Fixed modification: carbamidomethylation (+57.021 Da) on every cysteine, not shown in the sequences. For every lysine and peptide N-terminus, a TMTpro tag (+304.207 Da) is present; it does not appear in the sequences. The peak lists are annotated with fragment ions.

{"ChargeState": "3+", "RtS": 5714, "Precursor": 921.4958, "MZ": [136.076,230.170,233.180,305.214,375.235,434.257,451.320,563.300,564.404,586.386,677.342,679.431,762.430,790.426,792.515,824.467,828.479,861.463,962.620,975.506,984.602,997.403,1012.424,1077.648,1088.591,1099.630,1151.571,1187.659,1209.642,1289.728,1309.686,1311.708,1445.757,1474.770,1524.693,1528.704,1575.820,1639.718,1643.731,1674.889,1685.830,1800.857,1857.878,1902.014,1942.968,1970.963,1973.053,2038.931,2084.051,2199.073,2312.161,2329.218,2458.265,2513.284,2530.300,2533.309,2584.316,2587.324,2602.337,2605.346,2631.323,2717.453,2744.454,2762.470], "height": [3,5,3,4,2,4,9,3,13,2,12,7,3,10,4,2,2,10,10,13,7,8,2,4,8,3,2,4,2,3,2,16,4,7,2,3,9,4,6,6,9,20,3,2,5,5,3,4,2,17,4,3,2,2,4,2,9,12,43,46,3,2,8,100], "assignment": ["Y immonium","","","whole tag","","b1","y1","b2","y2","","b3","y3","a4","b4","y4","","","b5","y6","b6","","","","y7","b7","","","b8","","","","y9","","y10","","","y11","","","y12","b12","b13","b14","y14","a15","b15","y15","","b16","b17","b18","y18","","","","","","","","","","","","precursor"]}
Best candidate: EENIANIVTYPDDGLIDLK plus a sodium ion in place of a proton (+21.982 Da), site not determined
Certainty: 0.90
Measured neutral mass: 2761.466 Da

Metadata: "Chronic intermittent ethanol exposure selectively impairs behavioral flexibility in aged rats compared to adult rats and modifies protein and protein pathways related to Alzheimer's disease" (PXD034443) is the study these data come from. The analysed material came from Rattus norvegicus. Recorded for this sample: material: hippocampus; time: aged (70 weeks old at start); tmt mix: ethanol gavage and water gavage rats; fraction: 19. The peptides come from proteins digested with trypsin. Instrument for these spectra: Q Exactive HF.